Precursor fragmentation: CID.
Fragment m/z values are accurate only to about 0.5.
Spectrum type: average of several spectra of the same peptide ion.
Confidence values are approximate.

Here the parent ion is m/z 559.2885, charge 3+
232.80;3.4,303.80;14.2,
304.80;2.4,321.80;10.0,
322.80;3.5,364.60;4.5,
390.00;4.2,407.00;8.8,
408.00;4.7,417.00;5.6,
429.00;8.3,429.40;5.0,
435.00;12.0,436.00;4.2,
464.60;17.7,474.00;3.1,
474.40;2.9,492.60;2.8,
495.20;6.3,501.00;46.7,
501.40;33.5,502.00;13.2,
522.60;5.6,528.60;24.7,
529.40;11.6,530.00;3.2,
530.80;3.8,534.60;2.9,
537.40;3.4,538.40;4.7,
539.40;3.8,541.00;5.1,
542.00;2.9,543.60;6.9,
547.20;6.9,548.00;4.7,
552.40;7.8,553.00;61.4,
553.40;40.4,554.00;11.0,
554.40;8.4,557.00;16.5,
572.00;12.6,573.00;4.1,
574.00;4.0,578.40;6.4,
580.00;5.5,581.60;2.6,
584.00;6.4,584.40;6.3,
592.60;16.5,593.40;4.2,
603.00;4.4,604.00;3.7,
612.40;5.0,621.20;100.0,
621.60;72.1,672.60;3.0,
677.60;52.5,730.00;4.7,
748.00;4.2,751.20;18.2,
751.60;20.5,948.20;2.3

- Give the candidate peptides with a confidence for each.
  #1 SSFLGQGAAERPGSVGR [high]

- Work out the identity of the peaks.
  303.80 = b3-H2O; 321.80 = b3; 407.00 = a4; 417.00 = b4-H2O; 429.00 = y8^2; 435.00 = b4; 436.00 = b4 M+1; 464.60 = y9^2; 474.00 = b5-H2O; 501.40 = y15^3; 528.60 = y11^2; 553.40 = parent-H2O^3; 572.00 = y6; 573.00 = y6 M+1; 621.20 = y13^2; 677.60 = y14^2; 748.00 = b8; 751.20 = y15^2 or b16^2; 948.20 = b10

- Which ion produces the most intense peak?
  The m/z 621.20 peak is y13^2, meaning the last 13 residues (GQGAAERPGSVGR), charge 2+.

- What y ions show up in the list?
  y6, y8, y9, y11, y13, y14 and y15.

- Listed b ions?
  b3, b4, b8 and b10.

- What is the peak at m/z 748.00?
  m/z: 748.00 | Ion: b8 | Description: the first 8 residues (SSFLGQGA), charge 1+